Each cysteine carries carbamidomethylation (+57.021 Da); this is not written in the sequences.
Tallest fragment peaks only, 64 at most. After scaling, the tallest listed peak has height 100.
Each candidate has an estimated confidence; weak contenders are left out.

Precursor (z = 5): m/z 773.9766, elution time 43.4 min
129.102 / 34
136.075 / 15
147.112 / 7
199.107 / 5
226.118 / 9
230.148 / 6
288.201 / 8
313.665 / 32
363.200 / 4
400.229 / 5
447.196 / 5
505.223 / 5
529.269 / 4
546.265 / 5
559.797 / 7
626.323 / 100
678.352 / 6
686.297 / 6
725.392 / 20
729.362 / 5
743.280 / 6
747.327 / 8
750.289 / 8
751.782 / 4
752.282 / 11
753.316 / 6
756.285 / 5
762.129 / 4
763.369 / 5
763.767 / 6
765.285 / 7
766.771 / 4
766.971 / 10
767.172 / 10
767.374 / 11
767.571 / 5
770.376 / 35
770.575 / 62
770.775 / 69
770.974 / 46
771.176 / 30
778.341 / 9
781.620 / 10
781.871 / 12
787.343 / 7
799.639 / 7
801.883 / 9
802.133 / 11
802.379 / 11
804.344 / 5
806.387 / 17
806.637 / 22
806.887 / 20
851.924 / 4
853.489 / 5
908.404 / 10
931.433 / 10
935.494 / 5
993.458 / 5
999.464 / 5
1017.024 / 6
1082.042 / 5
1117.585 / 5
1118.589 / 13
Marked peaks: 136.075 -> immonium Y, 199.107 -> a2, 226.118 -> internal QP, 230.148 -> internal TK, 313.665 -> y5²⁺, 363.200 -> y6²⁺, 400.229 -> y3, 447.196 -> b4-H2O, 529.269 -> y4, 546.265 -> b5-H2O, 626.323 -> y5, 678.352 -> y17³⁺, 686.297 -> b12-H2O²⁺, 725.392 -> y6, 770.376 -> prec-H2O⁵⁺, 770.575 -> prec-NH3⁵⁺, 770.775 -> prec-NH3⁵⁺+i, 770.974 -> prec-NH3⁵⁺+2i, 771.176 -> prec-NH3⁵⁺+3i, 787.343 -> b14-H2O²⁺, 804.344 -> b7-H2O, 853.489 -> y7, 908.404 -> b16-H2O²⁺, 935.494 -> y16²⁺, 1017.024 -> y17²⁺
Likeliest peptide: EPTHVEESHSQQTTLEYGYKEHISTTKVPEQPR [possible, 60%]

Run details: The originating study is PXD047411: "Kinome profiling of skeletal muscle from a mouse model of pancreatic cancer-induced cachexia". In terms of species, the sample is from Mus musculus. The sample: strain: C57BL/6J; material: quadriceps muscle; extract: multiplexed kinase inhibitor bead enrichment. Cleavage enzyme: trypsin. Mass spectrometer: Q Exactive HF. Fragmentation method: HCD.